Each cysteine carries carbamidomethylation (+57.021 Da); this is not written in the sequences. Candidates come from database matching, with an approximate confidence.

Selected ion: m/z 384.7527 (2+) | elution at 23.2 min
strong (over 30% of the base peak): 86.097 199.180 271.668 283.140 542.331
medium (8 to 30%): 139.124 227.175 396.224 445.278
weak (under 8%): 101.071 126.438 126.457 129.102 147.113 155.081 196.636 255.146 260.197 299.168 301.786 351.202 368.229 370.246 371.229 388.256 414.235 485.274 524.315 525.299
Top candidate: ILPGQLK, 0.85
Explained intensity: 91% | Cleavages seen: 5 of 6 | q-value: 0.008 | Source protein: 26S proteasome regulatory subunit RPN2 (SMACR_08623, A0A8S8ZDR2) | Position in protein: 1004-1010 | Neutral mass: 767.491 Da
Peak annotations:
- 86.097: imm L/I
- 101.071: imm Q
- 129.102: y1-H2O
- 147.113: y1
- 155.081: int. PG
- 199.180: a2
- 227.175: b2
- 260.197: y2
- 271.668: y5++
- 283.140: int. PGQ
- 370.246: y3-H2O
- 371.229: y3-NH3
- 388.256: y3
- 396.224: int. LPGQ
- 445.278: y4
- 525.299: y5-NH3
- 542.331: y5

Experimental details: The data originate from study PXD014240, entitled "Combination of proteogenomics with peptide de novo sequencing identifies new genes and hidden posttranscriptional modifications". Source species: Sordaria macrospora. Recorded for this sample: strain: R19027 (wild type); genotype: wild type; genome: PRJNA391581; material: mycelium; time: 7 days; medium: BMM liquid medium; method: trypsin digestion, pH 8. Cleaved with trypsin.